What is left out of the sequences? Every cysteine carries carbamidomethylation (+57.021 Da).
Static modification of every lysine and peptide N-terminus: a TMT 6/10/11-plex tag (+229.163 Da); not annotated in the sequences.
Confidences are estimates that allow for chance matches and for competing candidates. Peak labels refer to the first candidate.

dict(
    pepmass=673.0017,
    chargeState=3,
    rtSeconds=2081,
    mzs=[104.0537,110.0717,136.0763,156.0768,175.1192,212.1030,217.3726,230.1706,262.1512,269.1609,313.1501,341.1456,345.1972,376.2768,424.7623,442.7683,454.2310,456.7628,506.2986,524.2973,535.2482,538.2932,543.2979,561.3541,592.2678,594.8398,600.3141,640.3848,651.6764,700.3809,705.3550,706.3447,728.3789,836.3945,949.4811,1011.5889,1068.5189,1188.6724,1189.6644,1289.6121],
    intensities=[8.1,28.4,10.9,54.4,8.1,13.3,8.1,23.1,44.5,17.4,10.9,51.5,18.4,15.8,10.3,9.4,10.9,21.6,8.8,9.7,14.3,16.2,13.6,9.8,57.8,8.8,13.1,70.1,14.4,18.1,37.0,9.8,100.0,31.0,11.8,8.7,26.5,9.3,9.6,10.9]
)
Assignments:
- y1, 175.1192
- y2, 262.1512
- y5, 535.2482
- y6, 592.2678
- y7, 705.3550
- y8, 836.3945
- y9, 949.4811
- y13, 1289.6121
- b1, 345.1972
- b3, 543.2979
- b4, 600.3141
- b5, 728.3789
- b9, 1068.5189
- a5, 700.3809
- internal PGG, 212.1030
- internal PGGE, 341.1456
- internal PGGEL, 454.2310
- immonium M, 104.0537
- whole tag, 230.1706
Possible sequences:
1. DPTGQPGGELMLGGTDSR, near certain
Molecular formula: C80[13C]4H138N23[15N]O31S; Monoisotopic mass: 2015.9785 Da; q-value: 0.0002; Protein: Cathepsin D (Ctsd, P24268); Species: Rattus norvegicus; Order not shown by the fragments: P2-T3, P6-E9, G14-D16

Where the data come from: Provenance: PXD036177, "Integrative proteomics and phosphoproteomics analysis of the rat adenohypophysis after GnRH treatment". Derived from Rattus norvegicus. Conditions of this sample: material: adenohypophysis; multiplexed conditions: negative control and GnRH (gonadorelin) treated. The protein sample was treated with trypsin for digestion. Tandem mass spectra were obtained on Q Exactive HF by means of HCD fragmentation.